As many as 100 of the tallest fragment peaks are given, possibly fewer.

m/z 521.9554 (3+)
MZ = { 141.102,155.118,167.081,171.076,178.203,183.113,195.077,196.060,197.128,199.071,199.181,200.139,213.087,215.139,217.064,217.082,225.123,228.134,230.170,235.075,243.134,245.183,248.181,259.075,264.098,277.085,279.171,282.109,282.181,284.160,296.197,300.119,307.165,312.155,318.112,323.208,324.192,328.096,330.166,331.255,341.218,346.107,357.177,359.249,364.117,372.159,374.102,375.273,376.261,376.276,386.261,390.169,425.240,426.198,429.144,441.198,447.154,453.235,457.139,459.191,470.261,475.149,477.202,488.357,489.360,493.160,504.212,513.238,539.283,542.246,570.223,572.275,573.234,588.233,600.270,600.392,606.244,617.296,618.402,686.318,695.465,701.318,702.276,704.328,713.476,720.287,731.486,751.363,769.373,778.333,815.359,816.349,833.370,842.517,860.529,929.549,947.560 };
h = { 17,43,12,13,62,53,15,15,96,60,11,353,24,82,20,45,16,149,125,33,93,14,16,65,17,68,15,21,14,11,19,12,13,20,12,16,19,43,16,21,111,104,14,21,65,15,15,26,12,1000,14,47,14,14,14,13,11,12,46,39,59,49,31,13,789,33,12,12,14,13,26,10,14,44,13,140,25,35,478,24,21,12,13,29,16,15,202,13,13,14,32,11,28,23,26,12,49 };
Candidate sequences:
- NLIEM[+15.9949]SELEIK[+229.1629] (prob. 99%)
Molecular formula: C65[13C]4H119N14[15N]O23S; Error: +1.0 ppm; Bond coverage: 9 of 10; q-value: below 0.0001; From protein: Sorting nexin-5 (Snx5, Q9D8U8); Protein's organism: Mus musculus; Precursor neutral mass: 1562.844 Da; Order not fixed by the main ion series: N1-L2
Annotated peaks:
int. SE-H2O: 199.071
a2+: 200.139
int. IE-CO: 215.139
int. M[+15.9949]S-H2O: 217.064
int. SE: 217.082
int. IE-H2O: 225.123
b2+: 228.134
whole tag: 230.170
int. M[+15.9949]S: 235.075
int. IE: 243.134
y2++: 245.183
int. EM[+15.9949]-H2O: 259.075
int. EM[+15.9949]: 277.085
int. SEL-H2O: 312.155
b3-H2O+: 323.208
b3-NH3+: 324.192
int. SEL: 330.166
b3+: 341.218
int. EM[+15.9949]S-H2O: 346.107
y1-NH3+: 359.249
int. EM[+15.9949]S: 364.117
int. IEM[+15.9949]-H2O: 372.159
y1+: 376.276
int. IEM[+15.9949]: 390.169
b4-NH3+: 453.235
b4+: 470.261
int. IEM[+15.9949]S: 477.202
y2+: 489.360
int. EM[+15.9949]SE: 493.160
y7-NH3++: 539.283
b5-NH3+: 600.270
y3-H2O+: 600.392
b5+: 617.296
y3+: 618.402
b6-H2O+: 686.318
b6+: 704.328
y4-H2O+: 713.476
y4+: 731.486
b7-CH4SO+: 769.373
b7-H2O+: 815.359
b7-NH3+: 816.349
b7+: 833.370
y5-H2O+: 842.517
y5+: 860.529
y6-H2O+: 929.549
y6+: 947.560

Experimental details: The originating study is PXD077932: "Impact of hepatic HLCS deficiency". Organism of origin: Mus musculus. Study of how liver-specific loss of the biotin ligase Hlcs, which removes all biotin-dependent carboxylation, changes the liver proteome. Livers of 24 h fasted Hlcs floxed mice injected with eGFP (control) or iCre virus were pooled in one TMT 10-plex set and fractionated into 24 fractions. Experimental condition: run type: fraction series; material: liver; genotype: Hlcs floxed; time: 24 h fasted; tmt mix: eGFP-injected control and iCre-injected Hlcs liver knockout; fraction: 22. Digestion was done with trypsin. Data were collected with HCD fragmentation on Orbitrap Fusion Lumos.